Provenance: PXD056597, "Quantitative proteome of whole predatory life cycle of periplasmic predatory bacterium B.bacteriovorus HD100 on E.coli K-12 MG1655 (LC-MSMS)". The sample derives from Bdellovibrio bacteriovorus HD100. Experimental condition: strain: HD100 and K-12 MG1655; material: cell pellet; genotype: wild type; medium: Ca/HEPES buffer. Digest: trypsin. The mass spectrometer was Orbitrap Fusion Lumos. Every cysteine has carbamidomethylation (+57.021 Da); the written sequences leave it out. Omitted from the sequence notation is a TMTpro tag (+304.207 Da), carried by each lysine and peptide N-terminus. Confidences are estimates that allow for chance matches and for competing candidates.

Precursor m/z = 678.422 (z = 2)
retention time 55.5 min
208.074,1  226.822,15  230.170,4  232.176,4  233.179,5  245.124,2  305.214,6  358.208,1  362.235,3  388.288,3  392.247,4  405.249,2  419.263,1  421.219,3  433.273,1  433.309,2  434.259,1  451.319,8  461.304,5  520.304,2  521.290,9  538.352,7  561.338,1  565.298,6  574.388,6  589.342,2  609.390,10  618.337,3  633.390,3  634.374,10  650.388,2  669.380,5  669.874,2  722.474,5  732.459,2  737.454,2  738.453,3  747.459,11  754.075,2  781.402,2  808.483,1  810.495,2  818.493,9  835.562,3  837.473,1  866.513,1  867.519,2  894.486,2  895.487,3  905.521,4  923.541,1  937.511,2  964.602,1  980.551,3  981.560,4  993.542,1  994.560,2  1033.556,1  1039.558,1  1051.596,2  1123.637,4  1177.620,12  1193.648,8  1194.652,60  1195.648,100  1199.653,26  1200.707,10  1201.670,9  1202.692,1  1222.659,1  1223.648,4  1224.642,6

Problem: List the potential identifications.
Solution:
1) SEILASK | 99%

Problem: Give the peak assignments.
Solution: intact tag (305.21), b1 (392.25), y1-H2O (433.31), y1 (451.32), b2 (521.29), y2 (538.35), y3 (609.39), b3 (634.37), y4 (722.47), b4 (747.46), b5 (818.49), y5 (835.56), b6 (905.52), y6 (964.60)

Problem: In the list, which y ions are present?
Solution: y1, y2, y3, y4, y5 and y6.

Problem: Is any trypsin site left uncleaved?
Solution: None.